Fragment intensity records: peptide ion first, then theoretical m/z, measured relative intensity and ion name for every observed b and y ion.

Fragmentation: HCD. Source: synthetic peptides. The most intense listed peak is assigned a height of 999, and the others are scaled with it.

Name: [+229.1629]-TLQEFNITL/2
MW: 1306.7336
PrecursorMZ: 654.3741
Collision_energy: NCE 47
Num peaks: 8
132.102 120 y1
233.150 200 y2
331.218 539 b1
444.302 709 b2
572.361 829 b3
701.403 999 b4
848.472 170 b5
962.514 140 b6

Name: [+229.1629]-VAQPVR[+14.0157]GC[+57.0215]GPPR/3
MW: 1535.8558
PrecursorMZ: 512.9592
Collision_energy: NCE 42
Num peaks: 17
175.119 589 y1
272.172 60 y2
329.239 230 b1
369.224 100 y3
400.276 430 b2
426.246 130 y4
447.790 110 b6++
505.272 240 y9++
528.334 999 b3
556.316 140 b8++
569.301 80 y10++
584.827 869 b9++
586.277 70 y5
604.819 210 y11++
633.353 60 b10++
643.298 410 y6
724.456 90 b5

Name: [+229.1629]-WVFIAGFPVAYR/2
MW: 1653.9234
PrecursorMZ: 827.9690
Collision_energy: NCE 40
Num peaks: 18
175.119 529 y1
338.182 80 y2
409.219 90 y3
416.250 999 b1
508.288 60 y4
515.318 529 b2
605.341 200 y5
662.386 430 b3
752.409 40 y6
775.470 190 b4
809.430 120 y7
846.508 110 b5
880.468 180 y8
903.529 260 b6
993.552 110 y9
1050.597 110 b7
1140.620 210 y10
1239.688 160 y11

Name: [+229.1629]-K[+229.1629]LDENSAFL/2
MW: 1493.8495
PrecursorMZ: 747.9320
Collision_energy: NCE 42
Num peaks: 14
132.102 49 y1
279.170 183 y2
472.794 402 b4++
529.816 999 b5++
573.332 792 b6++
587.428 146 b1
608.851 183 b7++
682.385 12 b8++
700.512 24 b2
815.539 122 b3
944.582 49 b4
1058.625 73 b5
1145.657 49 b6
1216.694 12 b7

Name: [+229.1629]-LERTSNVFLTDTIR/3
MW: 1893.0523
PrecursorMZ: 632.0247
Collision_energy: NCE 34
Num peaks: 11
175.119 500 y1
389.251 999 y3
465.764 125 b6++
515.298 250 b7++
588.832 375 b8++
605.325 250 y5
645.374 250 b9++
718.409 250 y6
753.412 874 b11++
803.936 250 b12++
865.478 250 y7

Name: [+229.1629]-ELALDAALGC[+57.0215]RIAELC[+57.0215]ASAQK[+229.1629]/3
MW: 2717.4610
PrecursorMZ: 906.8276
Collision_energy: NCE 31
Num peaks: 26
359.213 272 b1
376.276 363 y1
472.297 272 b2
504.334 91 y2
543.334 272 b3
656.418 91 b4
662.403 91 y4
700.382 91 b11++
733.441 91 y5
771.445 636 b5
842.482 91 b6
846.940 182 y13++
856.964 272 b14++
893.471 182 y6
913.519 182 b7
939.000 91 y15++
974.519 999 y16++
1006.555 182 y7
1026.603 91 b8
1032.032 272 y17++
1072.556 91 b18++
1088.574 272 y18++
1124.093 272 y19++
1172.104 182 b20++
1180.635 363 y20++
1206.635 91 y9

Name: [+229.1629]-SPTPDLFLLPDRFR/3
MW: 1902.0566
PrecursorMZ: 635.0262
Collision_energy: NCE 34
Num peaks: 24
175.119 210 y1
239.648 999 y3++
317.202 337 b1
322.187 84 y2
345.688 231 y5++
402.230 105 y6++
458.772 74 y7++
478.288 116 y3
515.303 210 b3
532.306 63 y8++
588.848 820 y9++
593.315 11 y4
690.368 242 y5
694.888 42 y11++
727.382 568 b5
791.446 32 b12++
793.938 116 y13++
803.452 53 y6
840.466 242 b6
864.980 32 b13++
916.536 32 y7
987.535 126 b7
1100.619 42 b8
1213.703 11 b9

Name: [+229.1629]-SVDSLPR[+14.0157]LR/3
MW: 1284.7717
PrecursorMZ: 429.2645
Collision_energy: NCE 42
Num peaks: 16
175.119 460 y1
278.190 130 y4++
288.203 150 y2
317.202 270 b1
334.732 30 y5++
378.248 400 y6++
416.271 250 b2
435.761 30 y7++
485.296 30 y8++
499.795 20 b7++
531.298 999 b3
555.373 60 y4
618.330 340 b4
731.414 30 b5
755.489 20 y6
870.516 10 y7

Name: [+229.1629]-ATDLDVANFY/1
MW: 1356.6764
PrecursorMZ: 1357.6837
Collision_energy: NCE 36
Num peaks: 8
301.207 110 b1
402.255 50 b2
517.282 490 b3
630.366 80 b4
745.393 999 b5
844.461 170 b6
915.498 100 b7
1029.541 80 b8